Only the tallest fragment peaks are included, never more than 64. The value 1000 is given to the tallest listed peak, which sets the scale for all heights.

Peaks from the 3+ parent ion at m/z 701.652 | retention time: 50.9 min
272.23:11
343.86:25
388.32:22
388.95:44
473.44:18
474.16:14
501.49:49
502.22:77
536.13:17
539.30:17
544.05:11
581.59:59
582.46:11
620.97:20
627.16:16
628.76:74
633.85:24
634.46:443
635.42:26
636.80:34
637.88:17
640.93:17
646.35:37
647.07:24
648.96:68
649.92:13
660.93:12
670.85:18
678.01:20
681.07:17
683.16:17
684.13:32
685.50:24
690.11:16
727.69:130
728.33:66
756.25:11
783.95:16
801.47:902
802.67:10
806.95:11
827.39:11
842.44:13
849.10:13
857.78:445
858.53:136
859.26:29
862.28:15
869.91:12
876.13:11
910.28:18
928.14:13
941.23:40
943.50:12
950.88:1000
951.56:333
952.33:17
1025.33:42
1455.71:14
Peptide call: AMWLFYEHPES(+27.99)DFFGAK (prob. 0.80); alternatively anything else (prob. 0.20)
Annotation:
388.32	y10³⁺
388.95	b3
502.22	b4
581.59	y10²⁺
634.46	y15³⁺
646.35	y11²⁺
684.13	y6
727.69	y12²⁺
801.47	y13²⁺
857.78	y14²⁺
941.23	b7
950.88	y15²⁺
1025.33	y9

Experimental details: Species: Trichococcus patagoniensis. Enzymatic digestion was performed using trypsin. Recorded with CID fragmentation (instrument: LTQ Orbitrap). Fragment tolerance: 0.5 m/z.